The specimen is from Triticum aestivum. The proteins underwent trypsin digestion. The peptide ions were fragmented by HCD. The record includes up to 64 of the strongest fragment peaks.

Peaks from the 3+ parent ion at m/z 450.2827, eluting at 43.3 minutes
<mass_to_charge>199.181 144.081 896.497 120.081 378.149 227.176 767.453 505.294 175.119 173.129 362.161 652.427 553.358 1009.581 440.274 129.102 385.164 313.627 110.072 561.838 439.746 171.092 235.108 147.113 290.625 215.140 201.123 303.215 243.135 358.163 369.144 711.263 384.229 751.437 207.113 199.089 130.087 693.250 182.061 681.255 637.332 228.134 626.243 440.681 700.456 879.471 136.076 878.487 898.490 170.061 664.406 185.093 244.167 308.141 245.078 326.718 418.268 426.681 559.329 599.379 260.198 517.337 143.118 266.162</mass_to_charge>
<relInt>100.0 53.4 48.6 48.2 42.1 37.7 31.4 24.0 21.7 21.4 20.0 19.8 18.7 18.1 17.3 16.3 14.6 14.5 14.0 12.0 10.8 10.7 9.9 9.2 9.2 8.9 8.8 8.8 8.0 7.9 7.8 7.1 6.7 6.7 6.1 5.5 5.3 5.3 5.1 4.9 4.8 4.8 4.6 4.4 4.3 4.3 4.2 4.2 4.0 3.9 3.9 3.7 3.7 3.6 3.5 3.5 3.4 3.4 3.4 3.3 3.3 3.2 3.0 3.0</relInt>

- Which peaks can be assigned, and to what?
  y1 +R 175.119, y2 +K 303.215, y3 +H 440.274, y4 +L 553.358, y5 +V 652.427, y5²⁺ 326.718, y6 +D 767.453, y6²⁺ 384.229, y7 +E 896.497, y8 +L 1009.581, y8²⁺ 505.294, y9²⁺ +L 561.838, b2 +LL 227.176, y7-H2O 878.487, y7-NH3 879.471, y7-H2O²⁺ 439.746, a2 199.181, int(LE-CO) 215.140, int(LE) 243.135, int(ED) 245.078, int(HK) 266.162, int(LED) 358.163, Imm-H 110.072

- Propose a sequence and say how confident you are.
  LLLLEDVLHKR, 99%

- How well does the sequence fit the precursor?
  Theoretical m/z 450.2819; mass error +1.8 ppm.

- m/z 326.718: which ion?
  Ion: y5²⁺. m/z: 326.718. Corresponds to the last 5 residues (VLHKR), charge 2+.